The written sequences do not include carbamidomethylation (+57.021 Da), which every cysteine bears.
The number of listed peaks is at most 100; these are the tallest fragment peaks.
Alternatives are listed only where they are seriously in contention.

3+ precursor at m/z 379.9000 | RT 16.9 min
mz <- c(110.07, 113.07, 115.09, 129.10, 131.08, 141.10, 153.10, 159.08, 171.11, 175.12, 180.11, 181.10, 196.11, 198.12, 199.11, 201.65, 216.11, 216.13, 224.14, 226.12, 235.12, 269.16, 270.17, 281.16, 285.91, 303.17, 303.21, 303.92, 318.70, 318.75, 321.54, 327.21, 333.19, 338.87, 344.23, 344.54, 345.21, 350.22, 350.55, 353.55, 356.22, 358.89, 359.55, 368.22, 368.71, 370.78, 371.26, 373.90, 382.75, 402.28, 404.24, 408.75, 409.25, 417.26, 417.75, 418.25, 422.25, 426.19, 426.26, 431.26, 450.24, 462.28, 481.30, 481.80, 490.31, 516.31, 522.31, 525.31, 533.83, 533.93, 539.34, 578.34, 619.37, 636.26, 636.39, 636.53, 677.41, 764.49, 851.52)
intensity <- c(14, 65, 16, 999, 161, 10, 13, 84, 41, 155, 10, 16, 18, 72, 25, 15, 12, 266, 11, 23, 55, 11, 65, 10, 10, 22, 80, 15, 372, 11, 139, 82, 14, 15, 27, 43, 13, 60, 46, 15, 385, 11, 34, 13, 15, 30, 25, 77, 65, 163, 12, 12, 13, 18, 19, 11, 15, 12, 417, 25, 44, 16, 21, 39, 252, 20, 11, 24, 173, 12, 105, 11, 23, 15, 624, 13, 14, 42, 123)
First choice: ASKSKPHVKR, confident
Elemental formula: C49H88N18O13; Monoisotopic mass: 1136.6778 Da; Error: +0.3 ppm; Matched intensity: 68%; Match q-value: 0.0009; Taxon: Homo sapiens; Observed mass: 1136.678 Da; Order taken from the database: none
Fragment ions: imm H 110.07, a2 131.08, b2 159.08, y1 175.12, int. SK-H2O 198.12, y3++ 201.65, int. SK 216.13, int. PH 235.12, b3-H2O 269.16, y4++ 270.17, int. SKS 303.17, y2 303.21, y5++ 318.70, y8+++ 327.21, int. KSK 344.23, y9+++ 356.22, b7++ 368.71, precursor-H2O+++ 373.90, y6++ 382.75, y3 402.28, y7-H2O++ 417.26, y7-NH3++ 417.75, y7++ 426.26, int. SKSK 431.26, int. SKPH 450.24, int. KPHV 462.28, y8-H2O++ 481.30, y8-NH3++ 481.80, y8++ 490.31, y4-NH3 522.31, y9-NH3++ 525.31, y9++ 533.83, y4 539.34, y5-NH3 619.37, y5 636.39, y6 764.49, y7 851.52

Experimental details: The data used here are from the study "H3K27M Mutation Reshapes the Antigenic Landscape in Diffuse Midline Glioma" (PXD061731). Derived from Homo sapiens. Recorded for this sample: strain: BT245; material: cells; genotype: H3K27M mutant (parental); health: diffuse midline glioma, H3K27-altered; treatment: untreated; medium: tumour stem medium; extract: HLA class I immunoprecipitation (W6/32). Enzyme field: none; sample not digested. MS2 spectra: HCD, acquired on Orbitrap Exploris 480.